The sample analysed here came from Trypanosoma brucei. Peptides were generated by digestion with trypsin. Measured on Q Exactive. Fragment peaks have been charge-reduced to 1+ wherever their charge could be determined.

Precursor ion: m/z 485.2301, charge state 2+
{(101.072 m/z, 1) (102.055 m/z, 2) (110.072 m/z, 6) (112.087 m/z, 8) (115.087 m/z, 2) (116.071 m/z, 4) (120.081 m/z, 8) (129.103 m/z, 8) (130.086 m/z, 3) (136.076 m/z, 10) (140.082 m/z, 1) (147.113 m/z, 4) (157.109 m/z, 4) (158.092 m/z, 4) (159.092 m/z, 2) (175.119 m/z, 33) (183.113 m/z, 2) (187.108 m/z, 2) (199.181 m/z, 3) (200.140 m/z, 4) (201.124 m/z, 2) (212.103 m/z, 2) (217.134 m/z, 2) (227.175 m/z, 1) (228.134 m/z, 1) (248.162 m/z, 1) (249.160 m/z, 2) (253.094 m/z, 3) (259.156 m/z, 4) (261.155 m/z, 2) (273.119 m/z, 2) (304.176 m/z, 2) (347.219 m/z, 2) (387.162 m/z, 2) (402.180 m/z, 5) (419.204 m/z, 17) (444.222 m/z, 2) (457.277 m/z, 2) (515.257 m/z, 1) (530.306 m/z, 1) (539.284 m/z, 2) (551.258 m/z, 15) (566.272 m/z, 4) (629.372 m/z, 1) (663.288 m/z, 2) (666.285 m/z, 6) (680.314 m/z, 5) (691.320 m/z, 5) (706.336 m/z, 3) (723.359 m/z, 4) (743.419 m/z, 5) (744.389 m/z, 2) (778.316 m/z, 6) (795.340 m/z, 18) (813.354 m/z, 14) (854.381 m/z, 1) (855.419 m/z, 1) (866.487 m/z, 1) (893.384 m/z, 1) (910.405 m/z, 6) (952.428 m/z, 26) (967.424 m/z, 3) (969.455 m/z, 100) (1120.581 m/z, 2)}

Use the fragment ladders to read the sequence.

A precursor at m/z 485.2301 with charge 2+ means a neutral mass of 968.446 Da.

y ladder, starting at 19.018 for water plus a proton, read from the C-terminus:
y1 175.119: +156.101 = R
y 551.258: +376.139 = a gap of unknown composition
y 666.285: +115.027 = D
y 813.354: +147.069 = F
Gap from the last y ion to MH+: 156.10 = R

b ions, from the N-terminus, starting at a proton (1.007):
b2 304.176: +303.169 = a gap, perhaps F + R
b3 419.204: +115.028 = D
b4 566.272: +147.068 = F
b5 680.314: +114.042 = N
b6 795.340: +115.026 = D
The gap from the last b ion to the whole peptide (MH+, less water) is 156.10, which corresponds to R

RFDFNDR matches; calculated mass 968.446 Da.

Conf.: 99%
Fragment matches:
| m/z | ion |
|---|---|
| 112.087 | immonium R-NH3 |
| 120.081 | immonium F |
| 157.109 | y1-H2O |
| 158.092 | y1-NH3 |
| 175.119 | y1 |
| 273.119 | y2-NH3 |
| 304.176 | b2 |
| 387.162 | y3-NH3 |
| 402.180 | b3-NH3 |
| 419.204 | b3 |
| 551.258 | y4 |
| 566.272 | b4 |
| 663.288 | b5-NH3 |
| 666.285 | y5 |
| 680.314 | b5 |
| 778.316 | b6-NH3 |
| 795.340 | b6 |
| 813.354 | y6 |
| 969.455 | precursor |